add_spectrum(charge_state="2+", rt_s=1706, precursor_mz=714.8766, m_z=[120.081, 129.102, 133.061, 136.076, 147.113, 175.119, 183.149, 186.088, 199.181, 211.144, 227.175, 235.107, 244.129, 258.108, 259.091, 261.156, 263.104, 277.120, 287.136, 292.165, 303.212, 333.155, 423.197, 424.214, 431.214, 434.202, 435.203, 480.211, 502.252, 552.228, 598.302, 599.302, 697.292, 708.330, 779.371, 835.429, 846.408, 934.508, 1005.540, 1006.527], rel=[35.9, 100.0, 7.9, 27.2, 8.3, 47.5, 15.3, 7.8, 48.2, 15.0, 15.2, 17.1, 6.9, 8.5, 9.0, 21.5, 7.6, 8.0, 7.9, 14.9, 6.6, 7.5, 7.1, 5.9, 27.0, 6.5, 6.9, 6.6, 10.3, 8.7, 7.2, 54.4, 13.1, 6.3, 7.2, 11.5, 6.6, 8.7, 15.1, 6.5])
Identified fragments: y1 at 133.061; y2 at 261.156; y3 at 424.214; y7 at 846.408; b2 at 227.175; b7 at 835.429; b8 at 934.508; b9 at 1005.540; y2-NH3 at 244.129; a2 at 199.181; int. HDVA at 423.197; Imm-Y at 136.076
Best candidate: IIENLHDVAYKN (0.99)
Calculated mass: 1427.7409 Da | Intensity explained: 28% | Backbone bonds with an ion: 7 of 11 | Source protein: Cytochrome b-c1 complex subunit 2, mitochondrial (Uqcrc2, Q9DB77) | Protein's organism: Mus musculus | Neutral mass: 1427.739 Da | Specificity: one end was not made by the enzyme

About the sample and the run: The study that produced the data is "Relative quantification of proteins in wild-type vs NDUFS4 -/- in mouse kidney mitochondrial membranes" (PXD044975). The sample under study is from Mus musculus. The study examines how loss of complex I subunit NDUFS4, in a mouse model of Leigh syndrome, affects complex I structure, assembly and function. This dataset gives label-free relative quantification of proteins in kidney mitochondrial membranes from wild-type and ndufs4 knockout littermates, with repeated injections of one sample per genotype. The sample: material: kidney mitochondrial membranes; genotype: wild type; health: healthy; time: age 4-5 weeks. The protease here was trypsin. How were the spectra acquired? On Q Exactive HF, using HCD.